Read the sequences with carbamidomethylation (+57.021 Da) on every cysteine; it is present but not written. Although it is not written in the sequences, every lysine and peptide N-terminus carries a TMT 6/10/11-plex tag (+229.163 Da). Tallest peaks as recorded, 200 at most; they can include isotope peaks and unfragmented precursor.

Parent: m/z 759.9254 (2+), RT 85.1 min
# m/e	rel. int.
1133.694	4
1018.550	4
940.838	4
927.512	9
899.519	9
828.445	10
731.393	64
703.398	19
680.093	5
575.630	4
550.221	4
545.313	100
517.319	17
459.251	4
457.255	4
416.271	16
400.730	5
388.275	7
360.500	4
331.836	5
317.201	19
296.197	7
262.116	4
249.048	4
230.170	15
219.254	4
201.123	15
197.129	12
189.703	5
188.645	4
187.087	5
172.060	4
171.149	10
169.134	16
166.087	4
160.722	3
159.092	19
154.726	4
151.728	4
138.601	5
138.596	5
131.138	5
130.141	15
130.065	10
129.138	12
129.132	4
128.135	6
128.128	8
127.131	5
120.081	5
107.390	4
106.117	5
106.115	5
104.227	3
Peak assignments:
166.087,y1
317.201,b1
416.271,b2
545.313,b3
731.393,b4
828.445,b5
927.512,b6
388.275,a2
517.319,a3
703.398,a4
899.519,a6
169.134,int(PV-CO)
197.129,int(PV)
296.197,int(PVV)
120.081,imm. F
159.092,imm. W
230.170,tag ion
127.131,reporter
128.128,reporter
128.135,reporter
129.132,reporter
129.138,reporter
130.141,reporter
131.138,reporter
Interpretation: SVEWPVVVDLF
ID confidence: 99%
Error: +2.0 ppm
Intensity explained: 73%
Measured neutral mass: 1517.836 Da

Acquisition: Species: Drosophila melanogaster. EdU pulse (about 10 min) or thymidine chase (30 min), formaldehyde fixation, click biotinylation, streptavidin capture; trypsin digestion, TMT10plex labelling, MudPIT LC-MS/MS on Exploris 480 (embryos) or Q Exactive HF (S2 cells), Proteome Discoverer search results. Sample details: material: whole embryos; time: 3-5 h after egg laying (post-MZT); extract: iPOND streptavidin pull-down of EdU-labelled nascent chromatin; multiplexed conditions: EdU pulse and thymidine chase replicates. enzyme=trypsin. Fragmentation was done with HCD.